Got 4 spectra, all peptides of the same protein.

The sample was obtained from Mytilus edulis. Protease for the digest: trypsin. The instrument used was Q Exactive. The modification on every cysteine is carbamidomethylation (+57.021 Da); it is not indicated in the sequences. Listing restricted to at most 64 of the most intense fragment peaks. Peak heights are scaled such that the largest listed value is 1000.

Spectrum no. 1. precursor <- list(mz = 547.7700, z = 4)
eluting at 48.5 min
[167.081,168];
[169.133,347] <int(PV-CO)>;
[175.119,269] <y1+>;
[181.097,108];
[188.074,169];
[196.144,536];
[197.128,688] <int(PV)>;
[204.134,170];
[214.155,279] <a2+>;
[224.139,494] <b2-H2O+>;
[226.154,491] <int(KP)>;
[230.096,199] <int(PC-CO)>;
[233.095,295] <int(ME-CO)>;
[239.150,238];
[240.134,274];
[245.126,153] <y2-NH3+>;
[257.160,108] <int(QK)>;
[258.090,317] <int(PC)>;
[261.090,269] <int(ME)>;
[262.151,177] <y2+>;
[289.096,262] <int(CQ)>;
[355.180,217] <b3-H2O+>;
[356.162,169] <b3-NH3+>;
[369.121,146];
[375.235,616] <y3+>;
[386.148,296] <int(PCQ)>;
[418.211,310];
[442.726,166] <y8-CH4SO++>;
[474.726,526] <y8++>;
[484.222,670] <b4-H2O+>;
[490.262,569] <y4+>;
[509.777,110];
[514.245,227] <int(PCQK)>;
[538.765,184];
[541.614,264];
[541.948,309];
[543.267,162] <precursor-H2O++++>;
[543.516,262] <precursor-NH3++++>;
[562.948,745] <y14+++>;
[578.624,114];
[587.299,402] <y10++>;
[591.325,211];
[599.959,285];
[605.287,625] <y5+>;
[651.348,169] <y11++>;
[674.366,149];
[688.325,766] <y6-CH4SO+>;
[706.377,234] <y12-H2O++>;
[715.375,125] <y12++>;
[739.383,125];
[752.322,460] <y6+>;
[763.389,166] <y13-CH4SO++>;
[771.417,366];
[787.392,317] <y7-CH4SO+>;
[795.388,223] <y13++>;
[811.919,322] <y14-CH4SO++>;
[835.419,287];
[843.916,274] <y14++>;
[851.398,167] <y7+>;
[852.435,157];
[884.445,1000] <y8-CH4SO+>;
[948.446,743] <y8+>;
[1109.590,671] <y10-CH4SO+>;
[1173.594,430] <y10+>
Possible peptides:
#1 QLMEPCQKPKPVM[Oxidation]DDLSR - 99%

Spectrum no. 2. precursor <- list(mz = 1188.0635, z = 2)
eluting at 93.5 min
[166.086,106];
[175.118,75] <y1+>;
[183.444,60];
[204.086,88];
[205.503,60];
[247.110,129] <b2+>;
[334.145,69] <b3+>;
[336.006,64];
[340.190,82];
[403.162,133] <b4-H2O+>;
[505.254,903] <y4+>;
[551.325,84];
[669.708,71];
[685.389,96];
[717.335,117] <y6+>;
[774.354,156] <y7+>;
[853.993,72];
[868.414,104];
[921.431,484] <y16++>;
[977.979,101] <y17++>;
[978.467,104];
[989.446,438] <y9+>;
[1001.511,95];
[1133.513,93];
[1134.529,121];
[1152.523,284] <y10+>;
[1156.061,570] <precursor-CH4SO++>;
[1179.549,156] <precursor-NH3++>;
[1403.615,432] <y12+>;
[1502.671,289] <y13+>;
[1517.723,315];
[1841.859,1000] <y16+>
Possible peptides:
#1 VM[Oxidation]SSLPELVNHYSQGPDGLCR - 99%

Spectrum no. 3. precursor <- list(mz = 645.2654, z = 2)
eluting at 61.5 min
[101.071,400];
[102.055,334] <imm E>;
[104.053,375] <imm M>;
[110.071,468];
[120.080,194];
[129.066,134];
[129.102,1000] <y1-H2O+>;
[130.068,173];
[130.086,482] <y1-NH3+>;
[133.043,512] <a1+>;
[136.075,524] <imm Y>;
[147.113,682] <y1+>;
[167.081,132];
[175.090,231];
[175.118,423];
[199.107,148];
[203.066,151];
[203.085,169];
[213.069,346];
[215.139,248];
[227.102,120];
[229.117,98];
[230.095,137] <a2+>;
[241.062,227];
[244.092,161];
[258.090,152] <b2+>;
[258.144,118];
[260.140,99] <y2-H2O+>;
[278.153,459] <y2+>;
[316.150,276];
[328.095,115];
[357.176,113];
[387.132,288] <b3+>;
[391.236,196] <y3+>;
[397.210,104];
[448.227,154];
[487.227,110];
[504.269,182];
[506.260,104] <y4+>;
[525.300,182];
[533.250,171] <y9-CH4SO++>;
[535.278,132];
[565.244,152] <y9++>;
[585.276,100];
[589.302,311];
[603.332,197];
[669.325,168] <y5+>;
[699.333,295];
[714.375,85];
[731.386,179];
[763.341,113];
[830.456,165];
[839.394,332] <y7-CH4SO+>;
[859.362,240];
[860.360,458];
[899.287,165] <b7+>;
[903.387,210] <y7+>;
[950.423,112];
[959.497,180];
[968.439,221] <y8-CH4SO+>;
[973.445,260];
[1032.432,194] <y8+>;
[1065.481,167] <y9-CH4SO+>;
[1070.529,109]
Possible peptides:
#1 CPESM[Oxidation]YDIMK - 99%
Further peaks fit a co-eluting peptide: SDLLCNHWSR, charge 2, m/z 644.30; its peaks: y1+ = 175.12 | b2+ = 203.07 | b3+ = 316.15 | y3+ = 448.23 | y5+ = 699.33 | y6+ = 859.36

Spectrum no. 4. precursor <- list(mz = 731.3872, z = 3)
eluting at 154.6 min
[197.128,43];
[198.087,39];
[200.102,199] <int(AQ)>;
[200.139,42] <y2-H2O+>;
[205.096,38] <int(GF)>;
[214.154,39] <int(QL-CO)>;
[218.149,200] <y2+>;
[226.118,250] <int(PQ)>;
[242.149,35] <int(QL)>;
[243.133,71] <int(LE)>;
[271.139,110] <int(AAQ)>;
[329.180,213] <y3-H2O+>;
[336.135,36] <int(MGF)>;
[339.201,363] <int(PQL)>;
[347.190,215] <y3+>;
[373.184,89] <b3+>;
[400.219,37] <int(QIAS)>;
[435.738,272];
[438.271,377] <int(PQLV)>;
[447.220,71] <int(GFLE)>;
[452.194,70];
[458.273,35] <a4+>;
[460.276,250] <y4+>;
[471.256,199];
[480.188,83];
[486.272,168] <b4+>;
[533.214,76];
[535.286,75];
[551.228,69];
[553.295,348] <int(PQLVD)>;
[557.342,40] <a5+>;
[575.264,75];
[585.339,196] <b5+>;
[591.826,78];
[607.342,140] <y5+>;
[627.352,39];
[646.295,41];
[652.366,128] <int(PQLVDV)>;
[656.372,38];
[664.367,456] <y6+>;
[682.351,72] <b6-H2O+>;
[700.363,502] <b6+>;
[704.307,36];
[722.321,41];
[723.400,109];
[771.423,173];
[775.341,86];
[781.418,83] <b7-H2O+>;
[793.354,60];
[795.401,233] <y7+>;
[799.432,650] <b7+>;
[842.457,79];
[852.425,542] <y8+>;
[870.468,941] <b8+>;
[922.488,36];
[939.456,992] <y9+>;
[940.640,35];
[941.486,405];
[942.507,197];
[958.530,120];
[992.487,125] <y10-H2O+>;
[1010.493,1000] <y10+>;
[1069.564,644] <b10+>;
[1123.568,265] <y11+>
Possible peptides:
#1 FPQLVDVAAQIASGMGFLEAK - 95%

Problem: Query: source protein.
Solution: Tyrosine-protein kinase (MEDL_6393, A0A8S3Q462).

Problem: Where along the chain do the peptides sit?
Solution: VMSSLPELVNHYSQGPDGLCR (207-227), QLMEPCQKPKPVMDDLSR (228-245), FPQLVDVAAQIASGMGFLEAK (352-372), CPESMYDIMK (479-488).

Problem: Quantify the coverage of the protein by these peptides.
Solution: Residues covered: 70; residues in the protein: 525; coverage: 13%.